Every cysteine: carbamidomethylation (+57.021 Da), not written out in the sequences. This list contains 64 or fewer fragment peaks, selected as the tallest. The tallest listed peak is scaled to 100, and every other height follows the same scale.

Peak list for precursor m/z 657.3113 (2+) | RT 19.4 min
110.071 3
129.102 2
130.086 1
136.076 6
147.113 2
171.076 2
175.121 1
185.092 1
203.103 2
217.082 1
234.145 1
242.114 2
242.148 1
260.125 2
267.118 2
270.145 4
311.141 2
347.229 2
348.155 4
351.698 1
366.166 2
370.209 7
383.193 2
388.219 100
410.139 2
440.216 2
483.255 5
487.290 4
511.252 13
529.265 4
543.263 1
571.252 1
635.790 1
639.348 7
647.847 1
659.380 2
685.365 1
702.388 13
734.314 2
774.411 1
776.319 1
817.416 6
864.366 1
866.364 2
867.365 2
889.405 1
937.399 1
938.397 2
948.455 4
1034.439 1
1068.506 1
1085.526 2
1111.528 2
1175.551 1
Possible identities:
  TTYMDPTGK(carb)TR (0.90)
Mods: carbamylation on K9 | Elemental formula: C54H88N16O20S | Precursor mass error: -0.1 ppm | Cleavages seen: 6 of 10 | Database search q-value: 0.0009 | Protein's organism: Homo sapiens | Residues whose order the peaks leave open: P6-G8, K9-T10
Peaks accounted for:
m/z 702.388: y6
m/z 136.076: immonium Y
m/z 817.416: y7
m/z 948.455: y8
m/z 348.155: b3-H2O
m/z 1111.528: y9
m/z 203.103: b2
m/z 867.365: b8
m/z 366.166: b3
m/z 685.365: y6-NH3
m/z 175.121: y1
m/z 351.698: y6++
m/z 185.092: b2-H2O

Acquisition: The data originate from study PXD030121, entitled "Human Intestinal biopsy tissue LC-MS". Species: Homo sapiens. Conditions of this sample: material: colon biopsy tissue; clinical group: severe ulcerative colitis; treatment: none (no infliximab history). Proteins were cut into peptides with trypsin. MS2 spectra: HCD, acquired on Orbitrap Exploris 480.